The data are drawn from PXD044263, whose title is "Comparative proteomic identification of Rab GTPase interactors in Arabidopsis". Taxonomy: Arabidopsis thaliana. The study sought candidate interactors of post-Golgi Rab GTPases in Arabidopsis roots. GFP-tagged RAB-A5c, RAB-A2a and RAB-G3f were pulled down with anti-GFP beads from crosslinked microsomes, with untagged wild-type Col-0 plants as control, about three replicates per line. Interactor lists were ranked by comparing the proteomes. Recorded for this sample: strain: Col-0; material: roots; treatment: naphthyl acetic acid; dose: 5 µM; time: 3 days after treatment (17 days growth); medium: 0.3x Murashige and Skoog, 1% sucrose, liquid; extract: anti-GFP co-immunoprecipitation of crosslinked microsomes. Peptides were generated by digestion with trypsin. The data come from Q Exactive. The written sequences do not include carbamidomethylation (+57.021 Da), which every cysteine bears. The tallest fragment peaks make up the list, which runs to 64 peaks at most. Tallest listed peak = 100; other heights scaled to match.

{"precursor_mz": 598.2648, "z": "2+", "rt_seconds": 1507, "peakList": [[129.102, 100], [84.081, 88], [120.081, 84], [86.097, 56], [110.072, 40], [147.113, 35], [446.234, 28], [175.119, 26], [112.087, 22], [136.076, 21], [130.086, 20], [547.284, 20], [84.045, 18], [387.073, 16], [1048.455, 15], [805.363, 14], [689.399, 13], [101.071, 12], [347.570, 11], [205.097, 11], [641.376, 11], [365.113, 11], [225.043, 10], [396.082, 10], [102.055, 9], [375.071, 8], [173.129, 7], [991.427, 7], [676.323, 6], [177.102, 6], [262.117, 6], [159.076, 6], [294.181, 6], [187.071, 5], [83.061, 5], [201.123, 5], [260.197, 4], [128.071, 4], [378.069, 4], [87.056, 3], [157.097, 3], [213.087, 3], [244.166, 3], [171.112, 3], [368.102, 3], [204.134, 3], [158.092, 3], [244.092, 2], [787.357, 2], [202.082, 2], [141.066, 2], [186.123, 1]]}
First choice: FGGEEETPSSR (prob. 0.99)
Formula: C49H74N14O21
Mass error: -0.2 ppm
Explained intensity: 34%
Bond coverage: 8 of 10
Neutral mass: 1194.515 Da
Order taken from the database: P8-S10
Assigned peaks: 84.045 = E-18 immonium, 102.055 = E immonium, 112.087 = R-17 immonium, 120.081 = F immonium, 158.092 = y1-17, 175.119 = y1, 177.102 = a2, 205.097 = b2, 244.092 = internal GGE, 262.117 = b3, 446.234 = y4, 547.284 = y5, 676.323 = y6, 787.357 = y7-18, 805.363 = y7, 991.427 = y9, 1048.455 = y10